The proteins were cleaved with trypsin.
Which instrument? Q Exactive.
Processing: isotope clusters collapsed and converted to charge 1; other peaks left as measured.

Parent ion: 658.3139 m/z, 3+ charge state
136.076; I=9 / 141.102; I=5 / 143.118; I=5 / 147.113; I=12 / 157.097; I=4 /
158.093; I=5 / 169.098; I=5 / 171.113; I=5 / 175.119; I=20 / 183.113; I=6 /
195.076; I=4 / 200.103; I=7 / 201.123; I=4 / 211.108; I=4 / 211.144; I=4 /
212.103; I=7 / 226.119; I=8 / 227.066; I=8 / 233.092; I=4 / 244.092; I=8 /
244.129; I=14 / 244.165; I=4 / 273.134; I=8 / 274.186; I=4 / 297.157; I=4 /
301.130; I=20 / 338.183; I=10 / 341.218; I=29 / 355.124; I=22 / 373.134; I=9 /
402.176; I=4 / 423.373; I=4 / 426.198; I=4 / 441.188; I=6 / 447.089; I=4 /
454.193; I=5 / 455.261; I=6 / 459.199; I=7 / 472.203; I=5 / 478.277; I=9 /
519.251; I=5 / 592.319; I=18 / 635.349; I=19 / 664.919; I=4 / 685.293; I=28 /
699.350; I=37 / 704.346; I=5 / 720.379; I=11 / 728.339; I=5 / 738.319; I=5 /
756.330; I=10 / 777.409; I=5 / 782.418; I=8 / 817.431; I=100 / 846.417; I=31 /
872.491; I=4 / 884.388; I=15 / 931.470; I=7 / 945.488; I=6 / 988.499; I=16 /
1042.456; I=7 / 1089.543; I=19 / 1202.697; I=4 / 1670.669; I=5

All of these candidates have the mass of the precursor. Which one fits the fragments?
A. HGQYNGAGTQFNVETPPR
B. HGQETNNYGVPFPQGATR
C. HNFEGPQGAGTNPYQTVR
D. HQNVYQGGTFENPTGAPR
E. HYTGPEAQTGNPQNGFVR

Chosen: E (HYTGPEAQTGNPQNGFVR). Matching b and y ions: 1 for A, 1 for B, 2 for C, 4 for D and 16 for E.

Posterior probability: 0.99
Fragment assignments: 136.076: immonium Y, 158.093: y1-NH3+, 175.119: y1+, 200.103: int(AQ), 212.103: int(NP), 226.119: int(PQ), 273.134: a2+, 274.186: y2+, 301.130: b2+, 402.176: b3+, 426.198: int(PEAQ), 441.188: b4-H2O+, 459.199: b4+, 478.277: y4+, 592.319: y5+, 685.293: b6+, 720.379: y6+, 728.339: a7+, 738.319: b7-H2O+, 756.330: b7+, 817.431: y7+, 884.388: b8+, 931.470: y8+, 988.499: y9+, 1042.456: b10+, 1089.543: y10+